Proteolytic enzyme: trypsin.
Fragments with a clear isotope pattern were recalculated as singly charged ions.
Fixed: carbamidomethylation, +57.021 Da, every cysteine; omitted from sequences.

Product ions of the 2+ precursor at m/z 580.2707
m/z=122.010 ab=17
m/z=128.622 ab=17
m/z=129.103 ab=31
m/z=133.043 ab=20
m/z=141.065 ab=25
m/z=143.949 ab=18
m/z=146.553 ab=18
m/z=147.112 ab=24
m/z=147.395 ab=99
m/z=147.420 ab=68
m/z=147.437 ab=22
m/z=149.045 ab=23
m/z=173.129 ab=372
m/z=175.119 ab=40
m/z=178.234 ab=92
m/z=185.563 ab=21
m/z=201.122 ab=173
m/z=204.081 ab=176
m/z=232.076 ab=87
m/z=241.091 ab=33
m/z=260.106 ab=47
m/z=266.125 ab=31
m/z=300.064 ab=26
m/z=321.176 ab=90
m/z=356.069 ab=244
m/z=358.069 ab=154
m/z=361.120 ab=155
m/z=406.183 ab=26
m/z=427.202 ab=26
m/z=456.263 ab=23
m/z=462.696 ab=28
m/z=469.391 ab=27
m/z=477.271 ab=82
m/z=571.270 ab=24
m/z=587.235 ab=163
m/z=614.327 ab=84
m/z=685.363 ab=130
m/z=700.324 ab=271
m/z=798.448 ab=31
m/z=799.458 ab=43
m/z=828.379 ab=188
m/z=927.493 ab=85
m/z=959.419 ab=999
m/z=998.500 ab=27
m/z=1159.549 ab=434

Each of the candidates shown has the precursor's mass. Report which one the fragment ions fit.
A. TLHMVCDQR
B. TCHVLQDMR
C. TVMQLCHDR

Choose C, TVMQLCHDR. A count of matched b and y ions gives 1 for A, 1 for B and 7 for C.

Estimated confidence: 99%
Ions assigned: y1 at 175.119, y3 at 427.202, y4 at 587.235, y5 at 700.324, y6 at 828.379, y7 at 959.419, b2 at 201.122, y6-NH3++ at 406.183, a2 at 173.129, prec-H2O++ at 571.270, internal MQ at 260.106, imm(C(cam)) at 133.043